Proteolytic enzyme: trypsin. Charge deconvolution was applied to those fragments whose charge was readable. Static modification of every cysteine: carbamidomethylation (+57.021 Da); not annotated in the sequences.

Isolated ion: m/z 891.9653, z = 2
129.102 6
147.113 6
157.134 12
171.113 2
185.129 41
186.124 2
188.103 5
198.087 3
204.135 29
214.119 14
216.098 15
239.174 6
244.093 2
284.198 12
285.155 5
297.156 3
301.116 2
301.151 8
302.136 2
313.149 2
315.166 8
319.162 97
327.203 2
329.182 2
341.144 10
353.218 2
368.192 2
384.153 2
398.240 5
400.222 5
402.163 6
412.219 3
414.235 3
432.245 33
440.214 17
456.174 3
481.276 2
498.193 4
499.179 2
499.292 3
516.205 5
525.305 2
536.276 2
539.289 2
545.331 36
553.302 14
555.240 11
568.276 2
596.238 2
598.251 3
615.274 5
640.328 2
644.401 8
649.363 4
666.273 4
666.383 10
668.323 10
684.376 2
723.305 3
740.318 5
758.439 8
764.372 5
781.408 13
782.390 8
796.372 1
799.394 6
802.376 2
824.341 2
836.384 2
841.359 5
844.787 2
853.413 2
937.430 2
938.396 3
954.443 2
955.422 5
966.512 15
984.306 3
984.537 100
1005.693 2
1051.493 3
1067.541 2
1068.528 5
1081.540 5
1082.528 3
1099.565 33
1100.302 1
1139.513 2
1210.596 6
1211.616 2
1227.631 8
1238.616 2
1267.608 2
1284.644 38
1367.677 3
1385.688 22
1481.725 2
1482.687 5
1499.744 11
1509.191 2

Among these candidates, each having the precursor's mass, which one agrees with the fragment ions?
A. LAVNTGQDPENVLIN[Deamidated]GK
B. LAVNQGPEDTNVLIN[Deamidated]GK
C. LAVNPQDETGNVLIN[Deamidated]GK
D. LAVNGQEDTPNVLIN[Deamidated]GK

LAVNTGQDPENVLIN[Deamidated]GK, candidate A. Matching the b and y ions to the spectrum gives 20 for A, 14 for B, 14 for C and 14 for D.

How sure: confident
Ions assigned: y1-H2O at 129.102; y1 at 147.113; a2 at 157.134; internal-AV at 171.113; b2 at 185.129; y2-H2O at 186.124; internal-NT-CO at 188.103; internal-NT-H2O at 198.087; y2 at 204.135; internal-VN at 214.119; internal-NT at 216.098; internal-QD at 244.093; b3 at 284.198; internal-AVN at 285.155; internal-VNT-H2O at 297.156; internal-GQD at 301.116; y3-H2O at 301.151; y3-NH3 at 302.136; internal-VNT at 315.166; y3 at 319.162; internal-NVL at 327.203; internal-QDP at 341.144; b4 at 398.240; internal-TGQD at 402.163; y4-H2O at 414.235; y4 at 432.245; internal-PENV at 440.214; internal-DPEN at 456.174; b5-H2O at 481.276; b5 at 499.292; b6-NH3 at 539.289; y5 at 545.331; internal-PENVL at 553.302; y6 at 644.401; internal-PENVLI at 666.383; b7 at 684.376; y7 at 758.439; b8 at 799.394; y9 at 984.537; y10-H2O at 1081.540; y10-NH3 at 1082.528; y10 at 1099.565; y11-NH3 at 1210.596; y11 at 1227.631; b12 at 1238.616; y12-NH3 at 1267.608; y12 at 1284.644; y13-H2O at 1367.677; y13 at 1385.688; y14-H2O at 1481.725; y14 at 1499.744